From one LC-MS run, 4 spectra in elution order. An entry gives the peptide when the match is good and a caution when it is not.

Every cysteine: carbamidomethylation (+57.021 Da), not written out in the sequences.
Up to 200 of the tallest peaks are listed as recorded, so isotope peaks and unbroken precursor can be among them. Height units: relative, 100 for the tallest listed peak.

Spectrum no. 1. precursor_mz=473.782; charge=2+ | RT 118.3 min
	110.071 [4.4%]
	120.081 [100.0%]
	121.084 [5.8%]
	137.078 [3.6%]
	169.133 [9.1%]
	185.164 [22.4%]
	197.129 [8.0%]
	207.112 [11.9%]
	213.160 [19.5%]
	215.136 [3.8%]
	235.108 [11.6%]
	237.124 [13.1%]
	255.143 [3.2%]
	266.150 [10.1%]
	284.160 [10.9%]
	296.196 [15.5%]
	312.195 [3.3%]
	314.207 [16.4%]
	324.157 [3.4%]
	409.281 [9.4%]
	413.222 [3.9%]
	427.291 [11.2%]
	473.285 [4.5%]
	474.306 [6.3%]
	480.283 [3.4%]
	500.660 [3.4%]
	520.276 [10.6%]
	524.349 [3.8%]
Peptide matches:
1. LVTLPVSFA (99%)
Molecular formula: C46H75N9O12 | Explained intensity: 88% | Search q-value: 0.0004 | Neutral mass: 945.549 Da | Order not fixed by the main ion series: L1-V2, F8-A9
Ion assignments:
- immonium F, 120.081
- immonium F isotope, 121.084
- PV-CO internal, 169.133
- a2+, 185.164
- PV internal, 197.129
- SF-CO internal, 207.112
- b2+, 213.160
- SF internal, 235.108
- y2+, 237.124
- PVS-H2O internal, 266.150
- PVS internal, 284.160
- b3-H2O+, 296.196
- b3+, 314.207
- y3+, 324.157
- b4-H2O+, 409.281
- b4+, 427.291
- y5+, 520.276
- b5+, 524.349

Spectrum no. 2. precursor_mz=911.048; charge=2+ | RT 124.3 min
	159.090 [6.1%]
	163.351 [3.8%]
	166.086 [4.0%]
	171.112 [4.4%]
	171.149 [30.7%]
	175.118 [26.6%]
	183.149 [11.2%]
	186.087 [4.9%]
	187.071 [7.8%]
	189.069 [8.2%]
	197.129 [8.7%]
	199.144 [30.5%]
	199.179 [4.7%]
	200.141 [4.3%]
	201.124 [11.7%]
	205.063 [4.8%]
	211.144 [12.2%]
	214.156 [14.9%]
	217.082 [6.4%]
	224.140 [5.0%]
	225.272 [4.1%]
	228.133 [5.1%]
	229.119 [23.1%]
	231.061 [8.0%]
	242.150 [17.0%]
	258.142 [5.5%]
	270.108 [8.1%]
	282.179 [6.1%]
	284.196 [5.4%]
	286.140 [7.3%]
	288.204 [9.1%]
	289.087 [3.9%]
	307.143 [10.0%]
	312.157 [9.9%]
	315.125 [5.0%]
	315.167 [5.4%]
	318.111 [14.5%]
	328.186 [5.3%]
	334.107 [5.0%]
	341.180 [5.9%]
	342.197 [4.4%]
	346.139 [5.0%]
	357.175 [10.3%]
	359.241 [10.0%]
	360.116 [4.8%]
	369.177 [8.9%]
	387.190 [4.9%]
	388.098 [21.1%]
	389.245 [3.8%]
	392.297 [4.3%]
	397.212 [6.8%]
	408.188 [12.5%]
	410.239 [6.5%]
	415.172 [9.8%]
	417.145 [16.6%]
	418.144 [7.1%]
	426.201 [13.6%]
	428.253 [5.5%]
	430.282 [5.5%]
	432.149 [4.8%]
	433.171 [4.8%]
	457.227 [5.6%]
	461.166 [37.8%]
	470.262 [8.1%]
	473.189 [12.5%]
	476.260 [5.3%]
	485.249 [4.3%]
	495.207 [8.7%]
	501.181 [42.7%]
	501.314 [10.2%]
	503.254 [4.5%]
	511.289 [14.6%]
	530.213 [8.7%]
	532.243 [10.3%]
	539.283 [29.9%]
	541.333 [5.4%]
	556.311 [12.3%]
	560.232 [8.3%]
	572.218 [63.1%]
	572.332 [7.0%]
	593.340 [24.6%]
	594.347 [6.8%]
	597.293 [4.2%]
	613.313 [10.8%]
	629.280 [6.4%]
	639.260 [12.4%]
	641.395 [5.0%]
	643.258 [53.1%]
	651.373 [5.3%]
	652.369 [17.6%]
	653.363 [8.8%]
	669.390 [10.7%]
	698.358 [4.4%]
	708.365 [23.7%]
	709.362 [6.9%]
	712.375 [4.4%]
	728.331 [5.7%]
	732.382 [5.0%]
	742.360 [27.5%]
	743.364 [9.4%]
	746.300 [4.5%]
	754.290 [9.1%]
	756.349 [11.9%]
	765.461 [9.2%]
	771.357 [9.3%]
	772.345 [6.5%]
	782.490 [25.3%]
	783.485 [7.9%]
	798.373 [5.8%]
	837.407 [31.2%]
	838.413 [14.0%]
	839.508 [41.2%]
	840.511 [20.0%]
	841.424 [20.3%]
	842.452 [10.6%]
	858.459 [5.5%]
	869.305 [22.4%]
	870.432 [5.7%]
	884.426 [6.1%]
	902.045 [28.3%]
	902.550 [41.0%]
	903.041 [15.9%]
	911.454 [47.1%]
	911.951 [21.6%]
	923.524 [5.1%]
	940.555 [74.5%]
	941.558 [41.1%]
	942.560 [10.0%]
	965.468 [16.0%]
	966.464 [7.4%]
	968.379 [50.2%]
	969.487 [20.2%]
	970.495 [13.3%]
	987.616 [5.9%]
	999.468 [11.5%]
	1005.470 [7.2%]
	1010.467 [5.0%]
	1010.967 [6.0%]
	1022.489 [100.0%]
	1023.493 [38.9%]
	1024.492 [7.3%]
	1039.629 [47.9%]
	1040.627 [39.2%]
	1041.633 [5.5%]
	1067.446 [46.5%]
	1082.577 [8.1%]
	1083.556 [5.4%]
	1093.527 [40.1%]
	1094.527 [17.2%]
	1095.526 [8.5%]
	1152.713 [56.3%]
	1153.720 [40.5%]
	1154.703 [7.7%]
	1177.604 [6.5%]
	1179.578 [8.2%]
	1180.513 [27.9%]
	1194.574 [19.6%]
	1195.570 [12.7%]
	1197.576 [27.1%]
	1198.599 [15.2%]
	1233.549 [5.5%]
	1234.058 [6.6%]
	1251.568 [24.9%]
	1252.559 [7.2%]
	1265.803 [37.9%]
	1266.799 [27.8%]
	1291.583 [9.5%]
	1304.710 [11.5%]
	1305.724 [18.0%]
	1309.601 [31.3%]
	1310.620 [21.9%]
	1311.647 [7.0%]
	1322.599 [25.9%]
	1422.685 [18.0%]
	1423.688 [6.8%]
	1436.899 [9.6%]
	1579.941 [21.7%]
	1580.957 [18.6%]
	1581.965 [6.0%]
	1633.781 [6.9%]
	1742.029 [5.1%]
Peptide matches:
1. QLGSGLLLVTGPLALNRV (90%)
Molecular formula: C82H145N23O23 | Explained intensity: 28% | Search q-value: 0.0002 | Neutral mass: 1820.081 Da | Order not fixed by the main ion series: Q1-L2, G3-L6, P12-A14, L15-V18
Ion assignments:
- a2+, 214.156
- b2-H2O+, 224.140
- b2+, 242.150
- PLA internal, 282.179
- GLL internal, 284.196
- LGSG internal, 315.167
- b4-NH3+, 369.177
- b5-NH3+, 426.201
- y4+, 501.314
- b6-NH3+, 539.283
- b6+, 556.311
- a7+, 641.395
- b7-H2O+, 651.373
- b7-NH3+, 652.369
- b7+, 669.390
- b8-NH3+, 765.461
- b8+, 782.490
- y8+, 839.508
- y8+ isotope, 840.511
- precursor-H2O++, 902.045
- precursor-NH3++, 902.550
- y9-NH3+, 923.524
- y9+, 940.555
- y9+ isotope, 941.558
- y9+ 2nd isotope, 942.560
- b11+, 1039.629
- b11+ isotope, 1040.627
- b11+ 2nd isotope, 1041.633
- y11+, 1152.713
- y11+ isotope, 1153.720
- y12+, 1265.803
- y12+ isotope, 1266.799
- y16+, 1579.941
- y16+ isotope, 1580.957
- y16+ 2nd isotope, 1581.965

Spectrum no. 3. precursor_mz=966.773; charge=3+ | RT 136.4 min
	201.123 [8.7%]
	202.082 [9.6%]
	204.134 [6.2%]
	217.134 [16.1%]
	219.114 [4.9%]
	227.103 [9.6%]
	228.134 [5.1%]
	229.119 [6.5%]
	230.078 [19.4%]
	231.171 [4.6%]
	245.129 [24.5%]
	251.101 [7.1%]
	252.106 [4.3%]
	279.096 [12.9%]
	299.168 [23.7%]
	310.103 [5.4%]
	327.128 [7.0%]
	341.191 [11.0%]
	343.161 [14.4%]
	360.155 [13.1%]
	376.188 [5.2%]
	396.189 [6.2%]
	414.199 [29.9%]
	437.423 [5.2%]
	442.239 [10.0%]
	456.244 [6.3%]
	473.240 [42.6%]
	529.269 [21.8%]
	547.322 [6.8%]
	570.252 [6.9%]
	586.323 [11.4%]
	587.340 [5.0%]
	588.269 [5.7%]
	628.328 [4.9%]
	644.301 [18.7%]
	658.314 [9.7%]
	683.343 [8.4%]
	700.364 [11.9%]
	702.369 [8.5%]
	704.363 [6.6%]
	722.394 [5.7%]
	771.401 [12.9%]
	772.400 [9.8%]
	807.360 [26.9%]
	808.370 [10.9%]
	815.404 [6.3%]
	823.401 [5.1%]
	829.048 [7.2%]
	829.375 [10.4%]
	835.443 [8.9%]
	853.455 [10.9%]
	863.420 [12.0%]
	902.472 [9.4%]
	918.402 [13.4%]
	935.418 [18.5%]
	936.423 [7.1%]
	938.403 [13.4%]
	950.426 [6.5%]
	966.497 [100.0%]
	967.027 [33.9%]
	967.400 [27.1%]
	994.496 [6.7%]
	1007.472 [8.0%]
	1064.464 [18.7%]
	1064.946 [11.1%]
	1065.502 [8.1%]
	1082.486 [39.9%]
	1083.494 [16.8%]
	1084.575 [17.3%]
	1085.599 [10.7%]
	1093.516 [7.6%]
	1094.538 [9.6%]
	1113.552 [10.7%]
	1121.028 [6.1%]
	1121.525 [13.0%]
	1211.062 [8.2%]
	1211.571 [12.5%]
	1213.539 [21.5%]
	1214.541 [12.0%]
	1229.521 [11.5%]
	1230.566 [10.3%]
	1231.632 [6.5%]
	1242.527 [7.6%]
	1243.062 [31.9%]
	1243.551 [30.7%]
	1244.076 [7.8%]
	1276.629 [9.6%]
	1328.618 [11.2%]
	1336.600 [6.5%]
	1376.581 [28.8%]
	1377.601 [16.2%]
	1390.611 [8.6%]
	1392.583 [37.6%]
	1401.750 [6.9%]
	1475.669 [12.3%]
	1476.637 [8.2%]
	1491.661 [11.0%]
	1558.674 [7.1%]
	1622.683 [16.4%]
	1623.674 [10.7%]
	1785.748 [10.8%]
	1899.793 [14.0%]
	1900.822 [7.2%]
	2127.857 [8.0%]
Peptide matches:
1. AINDPFIDLNYMVYM(+15.99)FQYDSTHGK (85%)
2. AINDPFIDLNYM(+15.99)VYMFQYDSTHGK (10%)
Positional isomers that this scan does not fully resolve.
Molecular formula: C132H188N30O40S2 | Explained intensity: 55% | Neutral mass: 2897.297 Da | Order not fixed by the main ion series: A1-N3, P5-F6, D8-L9
Ion assignments for the leading candidate:
- ID-CO internal, 201.123
- ND-CO internal, 202.082
- y2+, 204.134
- PF-CO internal, 217.134
- IN internal, 228.134
- ID internal, 229.119
- ND internal, 230.078
- PF internal, 245.129
- YD-CO internal, 251.101
- YD internal, 279.096
- b3+, 299.168
- NDP internal, 327.128
- y3+, 341.191
- IND internal, 343.161
- DPF internal, 360.155
- FID internal, 376.188
- b4-H2O+, 396.189
- b4+, 414.199
- y4+, 442.239
- IDLN internal, 456.244
- DPFI internal, 473.240
- y5+, 529.269
- PFIDL internal, 586.323
- y6+, 644.301
- b6+, 658.314
- PFIDLN internal, 700.364
- b7+, 771.401
- b7+ isotope, 772.400
- y7+, 807.360
- y7+ isotope, 808.370
- y8-NH3+, 918.402
- y8+, 935.418
- y8+ isotope, 936.423
- y17++, 1064.464
- y9+, 1082.486
- y9+ isotope, 1083.494
- b10+, 1113.552
- y20-CH4SO++, 1211.062
- y20-CH4SO++ isotope, 1211.571
- y10+, 1229.521
- y20++, 1243.062
- b11+, 1276.629
- b23++, 1376.581
- b12-NH3+, 1390.611
- y11+, 1392.583
- y12+, 1491.661
- y13+, 1622.683
- y13+ isotope, 1623.674
- y14+, 1785.748
- y15+, 1899.793

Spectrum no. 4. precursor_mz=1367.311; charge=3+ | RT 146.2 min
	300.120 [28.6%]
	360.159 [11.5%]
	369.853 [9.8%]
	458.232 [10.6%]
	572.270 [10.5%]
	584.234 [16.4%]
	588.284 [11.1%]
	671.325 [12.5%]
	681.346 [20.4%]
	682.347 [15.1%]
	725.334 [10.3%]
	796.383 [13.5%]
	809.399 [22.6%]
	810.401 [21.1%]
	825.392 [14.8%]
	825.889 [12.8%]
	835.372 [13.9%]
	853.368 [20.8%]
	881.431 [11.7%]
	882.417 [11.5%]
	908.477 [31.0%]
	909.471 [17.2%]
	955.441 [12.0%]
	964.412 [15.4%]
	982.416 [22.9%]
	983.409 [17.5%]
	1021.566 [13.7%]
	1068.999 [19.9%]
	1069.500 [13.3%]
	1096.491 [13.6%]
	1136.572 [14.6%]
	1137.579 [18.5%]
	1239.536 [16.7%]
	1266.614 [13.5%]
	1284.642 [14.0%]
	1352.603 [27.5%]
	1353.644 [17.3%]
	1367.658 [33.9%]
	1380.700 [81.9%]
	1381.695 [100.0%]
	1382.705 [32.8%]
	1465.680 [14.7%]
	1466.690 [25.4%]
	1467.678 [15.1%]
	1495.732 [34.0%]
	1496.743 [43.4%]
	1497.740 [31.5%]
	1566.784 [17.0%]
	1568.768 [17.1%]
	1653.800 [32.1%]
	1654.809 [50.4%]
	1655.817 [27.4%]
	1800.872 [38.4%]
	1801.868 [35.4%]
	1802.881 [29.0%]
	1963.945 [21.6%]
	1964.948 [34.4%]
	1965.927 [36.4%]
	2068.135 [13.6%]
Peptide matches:
1. EQPSDPQAEQELIN(+0.98)SIEQVYFSADPFDIVQYELEK (50%)
2. EQPSDPQAEQELINSIEQVYFSADPFDIVQYELEK as its M+1 isotope (35%)
Either deamidation, or the instrument picked a heavier isotope.
Protein match: Coiled-coil domain-containing protein 132 (Vps50, G3GXH9) | Neutral mass: 4098.911 Da
Ion assignments for the leading candidate:
- PSD internal, 300.120
- DPF internal, 360.159
- y5+, 681.346
- y5+ isotope, 682.347
- y6+, 809.399
- y6+ isotope, 810.401
- b8-H2O+, 835.372
- b8+, 853.368
- y7+, 908.477
- b9-H2O+, 964.412
- b9+, 982.416
- y8+, 1021.566
- y9+, 1136.572
- y9+ isotope, 1137.579
- b11+, 1239.536
- y10-NH3+, 1266.614
- b12+, 1352.603
- y11+, 1380.700
- y11+ isotope, 1381.695
- y11+ 2nd isotope, 1382.705
- b13+, 1465.680
- b13+ isotope, 1466.690
- y12+, 1495.732
- y12+ isotope, 1496.743
- y12+ 2nd isotope, 1497.740
- y13+, 1566.784
- y14+, 1653.800
- y14+ isotope, 1654.809
- y14+ 2nd isotope, 1655.817
- y15+, 1800.872
- y15+ isotope, 1801.868
- y15+ 2nd isotope, 1802.881
- y16+, 1963.945
- y16+ isotope, 1964.948

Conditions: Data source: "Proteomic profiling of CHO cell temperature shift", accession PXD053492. Organism(s): Cricetulus griseus. Conditions of this sample: strain: CHO-K1 (monoclonal antibody producing); material: cells; medium: SFM-II; treatment: 37 °C (no shift). Proteins were digested with trypsin. Acquisition details: instrument Orbitrap Eclipse, fragmentation HCD.